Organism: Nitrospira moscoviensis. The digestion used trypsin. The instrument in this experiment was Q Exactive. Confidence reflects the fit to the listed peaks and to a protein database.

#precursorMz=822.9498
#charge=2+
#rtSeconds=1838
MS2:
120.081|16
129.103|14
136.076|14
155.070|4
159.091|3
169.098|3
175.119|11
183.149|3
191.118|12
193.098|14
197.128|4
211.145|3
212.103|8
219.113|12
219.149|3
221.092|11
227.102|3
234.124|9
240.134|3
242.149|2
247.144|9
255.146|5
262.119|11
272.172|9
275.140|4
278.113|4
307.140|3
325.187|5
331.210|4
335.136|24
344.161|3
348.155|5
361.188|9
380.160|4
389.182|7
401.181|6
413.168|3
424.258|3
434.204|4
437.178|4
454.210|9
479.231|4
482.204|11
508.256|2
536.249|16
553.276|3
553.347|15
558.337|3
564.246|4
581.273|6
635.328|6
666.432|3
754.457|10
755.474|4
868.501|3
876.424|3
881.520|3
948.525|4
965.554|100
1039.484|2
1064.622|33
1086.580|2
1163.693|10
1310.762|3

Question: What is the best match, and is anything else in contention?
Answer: GYNFVVPNPVQVGVR
Match probability: 99%

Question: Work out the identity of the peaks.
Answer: y_1 = 175.119, y_3 = 331.210, y_5 = 558.337, y_7 = 754.457, y_8 = 868.501, y_9 = 965.554, y_10 = 1064.622, y_11 = 1163.693, y_12 = 1310.762, b_2 = 221.092, b_3 = 335.136, b_4 = 482.204, b_5 = 581.273, y_9-NH3 = 948.525, b_5-NH3 = 564.246, a_2 = 193.098, a_3 = 307.140, a_4 = 454.210, a_5 = 553.276, int VP = 197.128, int PN = 212.103, int FV-CO = 219.149, int NF-CO = 234.124, int FV = 247.144, int NF = 262.119, int YN = 278.113, int PVQ = 325.187, int NFV = 361.188, int PVQV = 424.258, imm(F) = 120.081, imm(Y) = 136.076

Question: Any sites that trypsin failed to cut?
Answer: Zero missed sites.

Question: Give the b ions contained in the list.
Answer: b2, b3, b4 and b5.

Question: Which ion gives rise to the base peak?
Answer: That peak, m/z 965.554, is y_9: the last 9 residues (PNPVQVGVR), charge 1+.

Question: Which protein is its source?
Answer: Putative VacJ-like lipoprotein (NITMOv2_4549, A0A0K2GJ00), residues 111 to 125.